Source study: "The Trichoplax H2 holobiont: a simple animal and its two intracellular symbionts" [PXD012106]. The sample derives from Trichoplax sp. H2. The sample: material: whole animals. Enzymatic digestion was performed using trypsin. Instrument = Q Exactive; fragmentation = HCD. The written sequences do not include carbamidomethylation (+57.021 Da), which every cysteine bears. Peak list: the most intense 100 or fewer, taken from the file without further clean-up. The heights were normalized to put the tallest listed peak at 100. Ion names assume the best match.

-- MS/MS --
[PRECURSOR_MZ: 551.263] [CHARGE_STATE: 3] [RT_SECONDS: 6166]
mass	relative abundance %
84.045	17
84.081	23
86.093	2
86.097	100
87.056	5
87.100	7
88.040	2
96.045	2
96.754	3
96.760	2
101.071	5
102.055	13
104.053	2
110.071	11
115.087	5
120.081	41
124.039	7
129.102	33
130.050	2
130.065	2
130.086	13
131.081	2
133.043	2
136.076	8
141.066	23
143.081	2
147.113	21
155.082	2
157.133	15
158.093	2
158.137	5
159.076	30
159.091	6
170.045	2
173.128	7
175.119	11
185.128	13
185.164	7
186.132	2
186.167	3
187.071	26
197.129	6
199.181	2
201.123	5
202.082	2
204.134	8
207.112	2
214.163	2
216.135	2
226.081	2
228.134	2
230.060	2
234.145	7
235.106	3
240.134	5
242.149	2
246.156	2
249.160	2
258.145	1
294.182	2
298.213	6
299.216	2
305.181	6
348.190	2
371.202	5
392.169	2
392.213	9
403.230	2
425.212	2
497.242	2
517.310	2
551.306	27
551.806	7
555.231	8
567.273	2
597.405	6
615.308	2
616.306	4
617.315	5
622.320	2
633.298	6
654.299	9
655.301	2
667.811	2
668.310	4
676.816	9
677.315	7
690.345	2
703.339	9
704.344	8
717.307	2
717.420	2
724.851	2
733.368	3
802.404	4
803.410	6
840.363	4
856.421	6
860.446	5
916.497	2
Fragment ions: 84.05: imm E-H2O | 84.08: imm K-NH3 | 86.10: imm L/I | 87.06: imm N | 87.10: imm L/I M+1 | 102.06: imm E | 104.05: imm M | 110.07: imm H | 120.08: imm F | 129.10: y1-H2O | 130.09: y1-NH3 | 147.11: y1 | 159.08: a2 | 173.13: internal-LS-CO | 187.07: b2 | 201.12: internal-LS | 202.08: internal-SN | 204.13: y2 | 207.11: internal-SF-CO | 235.11: internal-SF | 305.18: y3 | 392.21: y4 | 497.24: y9++ | 567.27: y11-H2O++ | 622.32: y6 | 633.30: y12++ | 667.81: y13-H2O++ | 676.82: y13++ | 677.32: y13++ M+1 | 724.85: y14-NH3++ | 856.42: y8
Candidate peptides:
1. GELSNTGHSFMVSTGK, near certain, 99%
PTMs: none; Chemical formula: C69H110N20O25S; Explained intensity: 57%; Cleavages seen: 10 of 15; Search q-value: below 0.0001; Observed mass: 1650.767 Da; Stretches of unproven order: G1-E2, N5-G7, S9-F10, M11-V12